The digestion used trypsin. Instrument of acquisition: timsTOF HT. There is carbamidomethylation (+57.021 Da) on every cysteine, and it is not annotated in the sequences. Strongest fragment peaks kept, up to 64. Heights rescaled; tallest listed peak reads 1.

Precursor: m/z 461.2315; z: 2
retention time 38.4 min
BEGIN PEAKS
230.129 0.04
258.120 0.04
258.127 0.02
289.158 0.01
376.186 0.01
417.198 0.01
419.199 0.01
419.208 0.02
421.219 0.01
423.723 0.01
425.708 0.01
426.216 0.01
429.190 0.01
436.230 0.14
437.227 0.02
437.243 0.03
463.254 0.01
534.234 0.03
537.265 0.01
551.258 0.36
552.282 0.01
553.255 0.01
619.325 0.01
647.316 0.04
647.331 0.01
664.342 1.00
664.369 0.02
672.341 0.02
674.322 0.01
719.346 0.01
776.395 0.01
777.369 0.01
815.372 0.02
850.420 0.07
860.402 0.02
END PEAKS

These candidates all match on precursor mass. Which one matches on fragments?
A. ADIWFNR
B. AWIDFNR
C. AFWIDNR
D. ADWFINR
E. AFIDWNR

Best fit: B
Matched b and y ions per candidate: 4 for A, 7 for B, 3 for C, 3 for D and 3 for E.

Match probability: 0.99
Peak annotations: a2 = 230.13; b2 = 258.12; y2 = 289.16; internal-IDF = 376.19; y6-NH3^2 = 417.20; y3-NH3 = 419.20; y6^2 = 425.71; y3 = 436.23; y4-NH3 = 534.23; y4 = 551.26; y5-NH3 = 647.32; y5 = 664.34; y6 = 850.42